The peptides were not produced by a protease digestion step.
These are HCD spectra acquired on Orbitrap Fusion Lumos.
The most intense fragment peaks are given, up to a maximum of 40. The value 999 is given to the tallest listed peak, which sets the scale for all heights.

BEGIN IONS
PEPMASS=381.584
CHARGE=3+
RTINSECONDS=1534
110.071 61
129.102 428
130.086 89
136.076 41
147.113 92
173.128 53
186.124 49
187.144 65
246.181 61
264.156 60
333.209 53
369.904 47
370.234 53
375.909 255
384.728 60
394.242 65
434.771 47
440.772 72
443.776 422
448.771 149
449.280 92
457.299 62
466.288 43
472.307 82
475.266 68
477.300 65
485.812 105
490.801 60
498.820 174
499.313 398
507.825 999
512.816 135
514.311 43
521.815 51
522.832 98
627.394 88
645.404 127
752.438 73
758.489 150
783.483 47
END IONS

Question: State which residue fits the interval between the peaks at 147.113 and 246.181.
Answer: Between the peaks lies a gap of 99.068, matching valine (V), for which the residue mass is 99.068.

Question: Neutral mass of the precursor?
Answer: 1141.730 Da. Working: subtract the proton mass 1.00728 from the m/z, then multiply by 3.

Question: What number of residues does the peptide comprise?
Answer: Number of residues: 9.

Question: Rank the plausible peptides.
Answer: KKQKREVVK
Probability correct: 0.99
Next best: none

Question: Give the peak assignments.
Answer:
* 129.102 = b2++
* 130.086 = y1-NH3+
* 147.113 = y1+
* 173.128 = y3++
* 246.181 = y2+
* 375.909 = p-NH3+++
* 434.771 = y7-H2O++
* 440.772 = b7-NH3++
* 443.776 = y7++
* 498.820 = b8++
* 499.313 = y8-NH3++
* 507.825 = y8++
* 758.489 = y6+

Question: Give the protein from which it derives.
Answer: Rho guanine nucleotide exchange factor 18 (ARHGEF18, Q6ZSZ5), residues 439 to 447.